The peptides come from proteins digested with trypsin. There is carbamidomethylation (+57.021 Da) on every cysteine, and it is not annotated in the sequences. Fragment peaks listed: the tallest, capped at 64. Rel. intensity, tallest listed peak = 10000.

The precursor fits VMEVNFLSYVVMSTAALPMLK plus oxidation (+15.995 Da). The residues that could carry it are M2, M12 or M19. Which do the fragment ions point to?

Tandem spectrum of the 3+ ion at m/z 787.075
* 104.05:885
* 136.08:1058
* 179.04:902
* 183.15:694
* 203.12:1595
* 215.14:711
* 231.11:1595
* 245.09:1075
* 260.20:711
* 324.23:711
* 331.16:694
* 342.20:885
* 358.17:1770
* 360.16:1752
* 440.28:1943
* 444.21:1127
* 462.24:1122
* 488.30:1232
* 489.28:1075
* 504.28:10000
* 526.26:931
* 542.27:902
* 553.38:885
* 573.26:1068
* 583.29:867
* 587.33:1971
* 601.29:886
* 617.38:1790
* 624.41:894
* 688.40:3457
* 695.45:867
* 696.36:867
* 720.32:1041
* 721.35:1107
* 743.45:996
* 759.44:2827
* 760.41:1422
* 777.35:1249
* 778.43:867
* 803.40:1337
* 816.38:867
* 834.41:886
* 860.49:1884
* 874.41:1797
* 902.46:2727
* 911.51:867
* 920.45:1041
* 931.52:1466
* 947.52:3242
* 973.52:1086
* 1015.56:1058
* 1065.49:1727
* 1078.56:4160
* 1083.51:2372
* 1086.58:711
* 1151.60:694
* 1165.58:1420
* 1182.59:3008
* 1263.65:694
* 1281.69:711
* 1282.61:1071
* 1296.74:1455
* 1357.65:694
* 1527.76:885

Site = M19; peptide = VMEVNFLSYVVMSTAALPM[Oxidation]LK. M19 accounts for y4 at 504.28, y6 at 688.40 and y9 at 947.52, which M12 cannot do. The ions y4 at 504.28, y6 at 688.40 and y10 at 1078.56 fit M19 and not M2.

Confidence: firm
Peaks accounted for: 260.20 y2, 504.28 y4, 617.38 y5, 688.40 y6, 759.44 y7, 860.49 y8, 947.52 y9, 1078.56 y10, 231.11 b2, 360.16 b3, 573.26 b5, 720.32 b6, 920.45 b8, 1083.51 b9, 1182.59 b10, 1281.69 b11, 553.38 y5-64, 624.41 y6-64, 695.45 y7-64, 816.38 b7-17, 902.46 b8-18, 1065.49 b9-18, 1165.58 b10-17, 1263.65 b11-18, 203.12 a2, 245.09 internal PM[Oxidation], 331.16 internal STAA, 462.24 internal NFLS, 104.05 M immonium, 136.08 Y immonium